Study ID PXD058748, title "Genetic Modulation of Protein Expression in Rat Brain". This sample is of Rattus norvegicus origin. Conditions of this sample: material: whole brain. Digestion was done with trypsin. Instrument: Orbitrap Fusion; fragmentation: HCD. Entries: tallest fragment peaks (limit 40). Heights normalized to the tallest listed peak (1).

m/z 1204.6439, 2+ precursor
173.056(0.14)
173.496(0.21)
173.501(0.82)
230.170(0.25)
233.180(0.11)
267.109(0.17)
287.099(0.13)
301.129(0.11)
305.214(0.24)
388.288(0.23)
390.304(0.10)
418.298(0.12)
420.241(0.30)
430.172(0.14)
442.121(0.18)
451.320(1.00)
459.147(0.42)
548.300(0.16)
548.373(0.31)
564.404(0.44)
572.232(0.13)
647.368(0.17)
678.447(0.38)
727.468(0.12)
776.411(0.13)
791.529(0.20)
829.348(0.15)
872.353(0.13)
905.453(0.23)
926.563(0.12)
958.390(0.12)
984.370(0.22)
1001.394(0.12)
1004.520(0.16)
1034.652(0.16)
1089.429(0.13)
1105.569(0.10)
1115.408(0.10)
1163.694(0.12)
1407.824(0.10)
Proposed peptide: [TMTpro]-DQVEEVTYDVAQYIK[TMTpro] - high
Chemical formula: C96[13C]14H172N20[15N]4O35
Calculated monoisotopic mass: 2407.2768 Da
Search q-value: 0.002
Organism: Rattus norvegicus
Measured neutral mass: 2407.273 Da
Stretches of unproven order: Y8-V10, A11-Q12
Fragment annotation:
173.056(0.14) n/a
173.496(0.21) n/a
173.501(0.82) n/a
230.170(0.25) n/a
233.180(0.11) n/a
267.109(0.17) n/a
287.099(0.13) n/a
301.129(0.11) n/a
305.214(0.24) tag ion
388.288(0.23) n/a
390.304(0.10) n/a
418.298(0.12) n/a
420.241(0.30) b(1)
430.172(0.14) n/a
442.121(0.18) n/a
451.320(1.00) y(1)
459.147(0.42) n/a
548.300(0.16) b(2)
548.373(0.31) n/a
564.404(0.44) y(2)
572.232(0.13) n/a
647.368(0.17) b(3)
678.447(0.38) n/a
727.468(0.12) y(3)
776.411(0.13) b(4)
791.529(0.20) n/a
829.348(0.15) n/a
872.353(0.13) n/a
905.453(0.23) b(5)
926.563(0.12) y(5)
958.390(0.12) n/a
984.370(0.22) n/a
1001.394(0.12) n/a
1004.520(0.16) b(6)
1034.652(0.16) n/a
1089.429(0.13) n/a
1105.569(0.10) b(7)
1115.408(0.10) n/a
1163.694(0.12) n/a
1407.824(0.10) n/a